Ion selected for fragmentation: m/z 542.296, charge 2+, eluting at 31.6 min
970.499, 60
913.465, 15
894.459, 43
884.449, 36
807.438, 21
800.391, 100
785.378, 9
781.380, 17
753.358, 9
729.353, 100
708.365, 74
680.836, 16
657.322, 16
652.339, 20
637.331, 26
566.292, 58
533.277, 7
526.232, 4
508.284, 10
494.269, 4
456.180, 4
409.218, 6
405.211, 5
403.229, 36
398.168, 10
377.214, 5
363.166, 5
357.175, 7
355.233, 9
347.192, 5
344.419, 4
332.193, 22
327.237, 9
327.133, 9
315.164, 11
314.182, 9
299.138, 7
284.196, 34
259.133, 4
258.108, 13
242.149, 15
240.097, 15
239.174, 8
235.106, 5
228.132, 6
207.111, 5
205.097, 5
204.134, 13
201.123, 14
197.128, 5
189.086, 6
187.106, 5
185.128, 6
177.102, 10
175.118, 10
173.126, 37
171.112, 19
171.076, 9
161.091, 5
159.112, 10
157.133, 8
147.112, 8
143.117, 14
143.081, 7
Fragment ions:
- a2, 143.117
- y1, 147.112
- internal LA-CO, 157.133
- b2, 171.112
- internal LA, 185.128
- y2-NH3, 187.106
- y2, 204.134
- internal AY-CO, 207.111
- internal AY, 235.106
- internal GLA, 242.149
- b3, 284.196
- internal YY-CO, 299.138
- y3-H2O, 314.182
- y3-NH3, 315.164
- internal YY, 327.133
- a4, 327.237
- y3, 332.193
- b4, 355.233
- internal YAQ, 363.166
- internal AYY, 398.168
- y4, 403.229
- internal GLAY, 405.211
- internal YYAQ, 526.232
- y5, 566.292
- y6, 729.353
- y7, 800.391
- y9, 970.499
Candidate sequences:
1. LGLAYYAQGK: very high, 99%
PTMs: none
Bond coverage: 9 of 9
Residues the ladder does not order: none

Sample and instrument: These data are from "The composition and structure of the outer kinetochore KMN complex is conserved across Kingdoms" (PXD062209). Biological source: Arabidopsis thaliana. Arabidopsis cell cultures expressing GSrhino-tagged baits; GSrhino affinity pull-down, on-bead tryptic digestion; LC-MS/MS on Q Exactive; NSAF-based filtering against a control AP-MS dataset. Conditions of this sample: material: cell suspension culture; extract: GSrhino affinity purification, on-bead digest. The enzyme used for digestion was trypsin. Instrument: Q Exactive.